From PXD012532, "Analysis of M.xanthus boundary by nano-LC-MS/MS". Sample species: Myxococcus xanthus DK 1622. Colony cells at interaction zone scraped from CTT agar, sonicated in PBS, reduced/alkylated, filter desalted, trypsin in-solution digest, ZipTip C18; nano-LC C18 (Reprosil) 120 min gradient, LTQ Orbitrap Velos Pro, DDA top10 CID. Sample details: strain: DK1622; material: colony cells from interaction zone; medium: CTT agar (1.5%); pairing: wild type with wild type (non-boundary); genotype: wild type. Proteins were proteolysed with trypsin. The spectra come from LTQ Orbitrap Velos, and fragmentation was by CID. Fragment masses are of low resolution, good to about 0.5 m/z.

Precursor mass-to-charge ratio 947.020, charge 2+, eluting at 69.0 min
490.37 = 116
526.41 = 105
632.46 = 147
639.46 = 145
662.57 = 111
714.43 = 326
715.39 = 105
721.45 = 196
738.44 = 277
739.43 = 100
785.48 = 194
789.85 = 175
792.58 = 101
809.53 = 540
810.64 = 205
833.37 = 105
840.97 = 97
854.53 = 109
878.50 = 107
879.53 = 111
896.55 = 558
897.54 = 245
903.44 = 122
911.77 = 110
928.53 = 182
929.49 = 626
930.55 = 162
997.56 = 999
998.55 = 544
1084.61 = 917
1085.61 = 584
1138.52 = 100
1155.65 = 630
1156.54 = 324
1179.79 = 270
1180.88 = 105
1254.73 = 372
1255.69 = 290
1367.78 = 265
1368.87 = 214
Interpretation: GQLQVIVASPDAPTNGLGR - 90%
Theoretical neutral mass: 1892.0116 Da
Backbone bonds with an ion: 8 of 18
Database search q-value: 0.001
Peak labels:
b5 526.41
b6 639.46
y7 714.43
y7+i 715.39
b7-NH3 721.45
b7 738.44
b7+i 739.43
y8 785.48
b8-NH3 792.58
b8 809.53
b8+i 810.64
y17^2 854.53
b9-H2O 878.50
b9-NH3 879.53
b9 896.55
b9+i 897.54
y10 997.56
y10+i 998.55
y11 1084.61
y11+i 1085.61
y12 1155.65
y12+i 1156.54
b12 1179.79
b12+i 1180.88
y13 1254.73
y13+i 1255.69
y14 1367.78
y14+i 1368.87